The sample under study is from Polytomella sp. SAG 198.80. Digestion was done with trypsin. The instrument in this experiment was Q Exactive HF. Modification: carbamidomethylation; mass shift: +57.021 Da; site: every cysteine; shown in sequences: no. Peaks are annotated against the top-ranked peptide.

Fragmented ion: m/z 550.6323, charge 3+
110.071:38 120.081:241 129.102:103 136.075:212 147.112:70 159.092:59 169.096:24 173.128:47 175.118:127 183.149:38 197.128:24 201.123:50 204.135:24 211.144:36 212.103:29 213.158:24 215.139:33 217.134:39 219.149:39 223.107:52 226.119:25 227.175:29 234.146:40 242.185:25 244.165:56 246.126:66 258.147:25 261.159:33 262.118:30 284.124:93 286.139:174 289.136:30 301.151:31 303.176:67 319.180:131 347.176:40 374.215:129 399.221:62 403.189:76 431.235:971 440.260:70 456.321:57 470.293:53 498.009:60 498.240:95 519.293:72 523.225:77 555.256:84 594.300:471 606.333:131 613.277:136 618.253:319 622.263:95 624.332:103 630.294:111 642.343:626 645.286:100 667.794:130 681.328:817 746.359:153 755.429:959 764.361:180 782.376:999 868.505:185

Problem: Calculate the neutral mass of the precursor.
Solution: From (m/z − 1.00728) × 3 we get 1648.875 Da.

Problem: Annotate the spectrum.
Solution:
- immonium Y, 136.08
- y1, 175.12
- internal IT-18, 197.13
- internal IT, 215.14
- internal LL, 227.18
- internal LK, 242.19
- a3, 258.15
- b3, 286.14
- y6-17(2+), 289.14
- y3, 303.18
- y4, 374.22
- b4, 399.22
- y5, 431.24
- internal LLKD, 470.29
- y6, 594.30
- b6-18, 624.33
- b6, 642.34
- y7, 681.33
- b7, 755.43
- y8-18, 764.36
- y8, 782.38
- b8, 868.51

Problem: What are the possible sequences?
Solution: DGLLKDLITSYGAGAR (prob. 99%)